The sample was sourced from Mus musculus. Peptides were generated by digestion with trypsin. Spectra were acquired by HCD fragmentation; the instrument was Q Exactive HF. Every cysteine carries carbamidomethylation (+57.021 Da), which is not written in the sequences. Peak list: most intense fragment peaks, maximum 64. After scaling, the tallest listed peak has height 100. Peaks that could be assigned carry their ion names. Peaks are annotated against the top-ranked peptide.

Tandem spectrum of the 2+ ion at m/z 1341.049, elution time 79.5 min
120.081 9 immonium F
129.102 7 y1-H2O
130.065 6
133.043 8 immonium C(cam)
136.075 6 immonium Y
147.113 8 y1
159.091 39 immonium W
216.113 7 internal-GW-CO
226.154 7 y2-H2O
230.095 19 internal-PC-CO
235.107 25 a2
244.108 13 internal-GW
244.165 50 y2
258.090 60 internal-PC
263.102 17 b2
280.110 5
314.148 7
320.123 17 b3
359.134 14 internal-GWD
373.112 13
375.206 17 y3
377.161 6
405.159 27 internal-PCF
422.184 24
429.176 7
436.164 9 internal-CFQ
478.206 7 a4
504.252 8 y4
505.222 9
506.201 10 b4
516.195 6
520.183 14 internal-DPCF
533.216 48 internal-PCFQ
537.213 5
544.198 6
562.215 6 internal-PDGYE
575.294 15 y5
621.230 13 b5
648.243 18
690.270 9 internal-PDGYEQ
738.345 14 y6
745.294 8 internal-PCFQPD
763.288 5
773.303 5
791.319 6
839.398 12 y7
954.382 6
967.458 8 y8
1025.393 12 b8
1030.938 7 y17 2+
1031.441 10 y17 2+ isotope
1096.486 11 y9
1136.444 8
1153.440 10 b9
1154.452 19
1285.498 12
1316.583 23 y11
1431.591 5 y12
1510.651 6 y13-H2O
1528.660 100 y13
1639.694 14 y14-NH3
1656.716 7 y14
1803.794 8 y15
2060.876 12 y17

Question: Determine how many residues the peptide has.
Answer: 22 residues long.

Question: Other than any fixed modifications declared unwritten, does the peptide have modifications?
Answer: None to report.

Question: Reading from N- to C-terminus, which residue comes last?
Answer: Lysine (K)

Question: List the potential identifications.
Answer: DFGWDPCFQPDGYEQTYAEMPK (prob. 99%)

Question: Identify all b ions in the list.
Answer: b2, b3, b4, b5, b8 and b9.

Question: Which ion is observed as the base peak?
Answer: That's y13 at m/z 1528.660, in other words the last 13 residues (PDGYEQTYAEMPK), charge 1+.

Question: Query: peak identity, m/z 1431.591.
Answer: Assignment for m/z 1431.591: y12, i.e. the last 12 residues (DGYEQTYAEMPK), charge 1+.

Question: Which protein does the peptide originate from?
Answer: Inosine triphosphate pyrophosphatase (Itpa, Q9D892), residues 148 to 169.